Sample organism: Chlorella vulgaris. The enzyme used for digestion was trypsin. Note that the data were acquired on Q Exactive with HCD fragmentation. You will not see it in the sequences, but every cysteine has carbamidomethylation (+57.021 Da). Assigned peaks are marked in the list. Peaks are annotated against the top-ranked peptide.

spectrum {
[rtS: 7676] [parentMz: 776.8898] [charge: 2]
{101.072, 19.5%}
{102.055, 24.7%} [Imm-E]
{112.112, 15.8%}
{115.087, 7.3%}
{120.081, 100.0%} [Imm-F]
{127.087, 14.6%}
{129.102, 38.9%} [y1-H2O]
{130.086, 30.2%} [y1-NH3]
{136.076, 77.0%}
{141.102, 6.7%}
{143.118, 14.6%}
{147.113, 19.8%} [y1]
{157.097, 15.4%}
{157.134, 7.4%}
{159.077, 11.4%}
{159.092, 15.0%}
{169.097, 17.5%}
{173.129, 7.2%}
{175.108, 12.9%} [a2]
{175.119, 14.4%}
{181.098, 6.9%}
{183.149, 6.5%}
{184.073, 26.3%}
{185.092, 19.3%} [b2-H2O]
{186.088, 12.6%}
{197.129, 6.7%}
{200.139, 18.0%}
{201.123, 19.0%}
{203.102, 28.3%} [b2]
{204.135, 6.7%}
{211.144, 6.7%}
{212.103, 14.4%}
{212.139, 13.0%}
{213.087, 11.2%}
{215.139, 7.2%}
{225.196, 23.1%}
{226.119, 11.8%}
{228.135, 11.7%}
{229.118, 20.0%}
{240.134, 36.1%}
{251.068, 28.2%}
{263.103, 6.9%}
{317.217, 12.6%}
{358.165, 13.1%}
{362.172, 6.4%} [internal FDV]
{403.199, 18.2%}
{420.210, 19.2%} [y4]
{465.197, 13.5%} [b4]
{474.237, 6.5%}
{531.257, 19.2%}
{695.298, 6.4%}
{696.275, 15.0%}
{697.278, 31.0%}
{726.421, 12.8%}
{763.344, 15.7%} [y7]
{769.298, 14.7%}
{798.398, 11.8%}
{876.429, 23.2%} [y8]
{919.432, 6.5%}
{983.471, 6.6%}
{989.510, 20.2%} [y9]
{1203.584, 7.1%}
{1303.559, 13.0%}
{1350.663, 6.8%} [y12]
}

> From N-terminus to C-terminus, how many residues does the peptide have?
14 amino acid residues.

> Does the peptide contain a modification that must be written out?
No reportable modification.

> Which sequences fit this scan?
1) TTFDVIIEDVASDK: 99%

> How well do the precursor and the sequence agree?
We calculate m/z 776.8907, so the error is -1.1 ppm.